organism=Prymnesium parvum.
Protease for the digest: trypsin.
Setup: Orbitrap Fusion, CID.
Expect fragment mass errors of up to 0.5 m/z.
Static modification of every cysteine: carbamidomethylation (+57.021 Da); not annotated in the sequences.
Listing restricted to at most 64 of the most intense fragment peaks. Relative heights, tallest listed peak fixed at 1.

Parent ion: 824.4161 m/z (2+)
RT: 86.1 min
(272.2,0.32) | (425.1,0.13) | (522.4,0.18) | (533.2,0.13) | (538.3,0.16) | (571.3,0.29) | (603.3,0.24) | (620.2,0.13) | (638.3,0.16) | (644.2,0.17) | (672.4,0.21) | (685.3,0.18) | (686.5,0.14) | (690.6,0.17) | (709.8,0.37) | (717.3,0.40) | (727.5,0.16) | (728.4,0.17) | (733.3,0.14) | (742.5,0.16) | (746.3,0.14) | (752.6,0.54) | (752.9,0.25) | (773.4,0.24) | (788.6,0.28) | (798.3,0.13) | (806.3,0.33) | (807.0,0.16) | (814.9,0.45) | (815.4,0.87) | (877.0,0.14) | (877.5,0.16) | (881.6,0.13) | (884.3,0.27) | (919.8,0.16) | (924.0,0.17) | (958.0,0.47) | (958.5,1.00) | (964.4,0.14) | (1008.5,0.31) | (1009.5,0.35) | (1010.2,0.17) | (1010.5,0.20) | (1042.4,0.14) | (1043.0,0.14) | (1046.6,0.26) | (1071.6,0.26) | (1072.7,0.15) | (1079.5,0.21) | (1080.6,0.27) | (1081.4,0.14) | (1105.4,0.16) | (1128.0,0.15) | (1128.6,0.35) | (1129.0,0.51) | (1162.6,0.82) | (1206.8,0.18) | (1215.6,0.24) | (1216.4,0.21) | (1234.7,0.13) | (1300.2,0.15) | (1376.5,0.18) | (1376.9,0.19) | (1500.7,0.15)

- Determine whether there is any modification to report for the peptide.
  Nope.

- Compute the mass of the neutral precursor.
  By the relation M = (m/z − 1.00728) × 2, M is 1646.818 Da.

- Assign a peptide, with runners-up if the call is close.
  1. TITGLGFGQSDEGLPR (high, 99%)

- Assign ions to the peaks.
  272.2 (y2), 571.3 (y5), 638.3 (y12^2+), 672.4 (b7-H2O), 717.3 (y14^2+), 773.4 (y7), 815.4 (precursor-H2O^2+), 958.5 (y9), 1105.4 (y10), 1162.6 (y11), 1376.5 (b14)

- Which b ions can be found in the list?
  b14.